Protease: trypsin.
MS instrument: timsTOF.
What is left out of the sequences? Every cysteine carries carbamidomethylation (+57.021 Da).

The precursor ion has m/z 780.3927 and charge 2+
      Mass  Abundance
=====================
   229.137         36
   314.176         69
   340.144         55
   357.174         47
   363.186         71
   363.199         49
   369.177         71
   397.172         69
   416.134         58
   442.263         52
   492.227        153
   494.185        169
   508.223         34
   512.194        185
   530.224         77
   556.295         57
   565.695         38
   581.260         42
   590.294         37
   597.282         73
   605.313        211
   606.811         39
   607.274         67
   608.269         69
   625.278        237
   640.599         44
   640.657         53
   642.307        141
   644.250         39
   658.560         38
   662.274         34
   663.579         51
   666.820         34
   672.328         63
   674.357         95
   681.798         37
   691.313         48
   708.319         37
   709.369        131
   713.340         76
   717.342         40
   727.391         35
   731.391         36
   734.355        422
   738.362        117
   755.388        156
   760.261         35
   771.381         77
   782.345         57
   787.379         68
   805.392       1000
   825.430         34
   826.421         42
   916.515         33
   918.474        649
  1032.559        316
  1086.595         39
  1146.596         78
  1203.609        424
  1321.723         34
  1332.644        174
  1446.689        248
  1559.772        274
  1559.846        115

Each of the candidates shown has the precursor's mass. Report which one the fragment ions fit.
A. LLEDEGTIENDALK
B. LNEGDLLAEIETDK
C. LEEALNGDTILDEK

LNEGDLLAEIETDK, labeled B. b and y ions that find a matching peak: 1 for A, 15 for B and 2 for C.

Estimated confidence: 99%
Fragment matches: 340.144: b3-NH3 | 357.174: b3 | 363.186: y3 | 397.172: b4-NH3 | 492.227: y4 | 512.194: b5-NH3 | 605.313: y5 | 625.278: b6-NH3 | 642.307: b6 | 666.820: y12^2 | 727.391: a7 | 734.355: y6 | 738.362: b7-NH3 | 755.388: b7 | 771.381: precursor-H2O^2 | 787.379: y7-H2O | 805.392: y7 | 826.421: b8 | 918.474: y8 | 1146.596: y10 | 1203.609: y11 | 1332.644: y12 | 1446.689: y13 | 1559.772: precursor